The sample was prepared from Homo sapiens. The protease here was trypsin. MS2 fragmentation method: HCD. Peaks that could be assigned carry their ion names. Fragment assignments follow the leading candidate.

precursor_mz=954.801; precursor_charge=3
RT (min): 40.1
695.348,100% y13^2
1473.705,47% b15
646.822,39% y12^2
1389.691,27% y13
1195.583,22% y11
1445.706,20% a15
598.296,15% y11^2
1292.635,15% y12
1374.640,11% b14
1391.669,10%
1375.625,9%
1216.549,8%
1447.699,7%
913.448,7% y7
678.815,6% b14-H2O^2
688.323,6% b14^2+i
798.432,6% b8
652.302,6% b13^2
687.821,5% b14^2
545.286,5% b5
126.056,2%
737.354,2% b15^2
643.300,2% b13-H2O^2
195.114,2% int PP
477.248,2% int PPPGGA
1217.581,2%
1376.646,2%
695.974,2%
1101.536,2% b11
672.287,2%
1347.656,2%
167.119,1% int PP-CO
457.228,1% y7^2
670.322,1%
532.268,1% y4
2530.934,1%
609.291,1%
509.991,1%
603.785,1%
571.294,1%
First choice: SRGPFPGVSTDDSAVPPPGGAPHFGHYR (fairly confident)
Mods: none | Elemental formula: C128H184N38O38 | Theoretical neutral mass: 2861.3634 Da | Share of listed intensity explained: 87% | Bond coverage: 10 of 27 | Residues the ladder does not order: S1-F5, P6-V8, S9-D11, D12-S13, P18-A21, P22-F24, G25-R28